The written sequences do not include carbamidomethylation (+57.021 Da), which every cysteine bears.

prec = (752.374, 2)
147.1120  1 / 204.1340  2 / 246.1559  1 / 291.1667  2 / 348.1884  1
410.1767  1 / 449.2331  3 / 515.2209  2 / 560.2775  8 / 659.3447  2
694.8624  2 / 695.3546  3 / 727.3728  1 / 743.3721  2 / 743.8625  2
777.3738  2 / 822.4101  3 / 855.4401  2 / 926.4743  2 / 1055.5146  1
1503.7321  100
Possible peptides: {"DRQDVLGAAETGSGK": 0.99}
Modifications: none
Theoretical neutral mass: 1502.7325 Da
Backbone bonds with an ion: 10 of 14
Taxon: Caenorhabditis elegans
Measured neutral mass: 1502.733 Da
Stretches of unproven order: R2-D4, V5-L6, G7-A8
Ion assignments:
1503.7321 → precursor
449.2331 → y5
694.8624 → y14^2
855.4401 → b8
743.8625 → precursor-17^2
204.1340 → y2
291.1667 → y3
777.3738 → y9
515.2209 → b4
743.3721 → precursor-18^2
926.4743 → b9
727.3728 → b6
348.1884 → y4
1055.5146 → b10
147.1120 → y1

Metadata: Organism of origin: Caenorhabditis elegans. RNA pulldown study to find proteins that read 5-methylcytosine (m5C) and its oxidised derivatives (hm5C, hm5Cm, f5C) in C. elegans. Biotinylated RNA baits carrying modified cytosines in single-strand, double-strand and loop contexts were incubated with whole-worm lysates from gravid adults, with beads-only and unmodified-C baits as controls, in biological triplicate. The sample: material: whole worm lysate, RNA bait pulldown; time: gravid adult; medium: NGM plates with E. coli HB101. Proteolysis: trypsin. Instrument of acquisition: Q Exactive. The peak lists were processed by MaxQuant, which moves fragments of known charge to their 1+ m/z.